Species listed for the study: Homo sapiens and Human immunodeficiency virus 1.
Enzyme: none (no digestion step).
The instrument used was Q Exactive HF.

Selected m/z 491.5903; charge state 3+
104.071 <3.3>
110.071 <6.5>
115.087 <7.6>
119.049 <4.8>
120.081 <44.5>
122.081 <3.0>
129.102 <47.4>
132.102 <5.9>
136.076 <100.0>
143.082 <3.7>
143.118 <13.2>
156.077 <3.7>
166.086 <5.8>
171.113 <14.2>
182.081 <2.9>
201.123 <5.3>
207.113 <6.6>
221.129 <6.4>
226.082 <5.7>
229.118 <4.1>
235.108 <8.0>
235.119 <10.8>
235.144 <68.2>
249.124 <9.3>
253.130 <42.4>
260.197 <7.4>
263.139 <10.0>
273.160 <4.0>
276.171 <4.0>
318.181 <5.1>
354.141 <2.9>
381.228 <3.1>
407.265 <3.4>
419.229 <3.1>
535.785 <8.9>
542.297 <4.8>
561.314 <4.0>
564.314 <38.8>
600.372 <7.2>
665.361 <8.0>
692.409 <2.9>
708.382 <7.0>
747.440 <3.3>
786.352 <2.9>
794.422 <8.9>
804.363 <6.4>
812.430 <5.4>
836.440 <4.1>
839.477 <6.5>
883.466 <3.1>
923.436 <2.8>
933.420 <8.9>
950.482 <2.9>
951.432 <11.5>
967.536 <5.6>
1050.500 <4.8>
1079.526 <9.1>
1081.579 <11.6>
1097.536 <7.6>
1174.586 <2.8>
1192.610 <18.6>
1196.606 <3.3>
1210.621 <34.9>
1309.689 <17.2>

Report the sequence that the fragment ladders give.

Charge 3+ and m/z 491.5903 put the neutral mass of the precursor at 1471.749 Da.

y series, read from the C-terminus, starting from water plus a proton (19.018):
y1 132.102: +113.084 = L/I
y2 260.197: +128.095 = K
y3 407.265: +147.068 = F
y5 692.409: +285.144 = possibly E + R, or V + W (order not shown)
y6 839.477: +147.068 = F
y7 967.536: +128.059 = Q
y8 1081.579: +114.043 = N
y9 1210.621: +129.042 = E
y10 1309.689: +99.068 = V
Taking the last y ion from MH+ leaves 163.07 = Y

So far the sequence reads YVENQF<gap 285.144>FKL, with masses in place of the unread parts. Any L could be I.

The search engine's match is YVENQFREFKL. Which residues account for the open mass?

285.144 = RE (calculated 285.144)
The whole peptide comes to 1471.746 Da, against 1471.749 measured.

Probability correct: 99%
Matched peaks:
mz,ion
120.081,imm(F)
132.102,y1
136.076,imm(Y)
201.123,VE-CO internal
229.118,VE internal
235.144,a2
260.197,y2
263.139,b2
276.171,FK internal
407.265,y3
561.314,REFK internal
692.409,y5
839.477,y6
967.536,y7
1081.579,y8
1192.610,y9-H2O
1210.621,y9
1309.689,y10
Further peaks fit a co-eluting peptide: VAFTPTIPH [z=2] - y1 156.077, b2 171.113, y2 253.130, b3 318.181, b4 419.229, y5 564.314, y6 665.361, y7 812.430, y8 883.466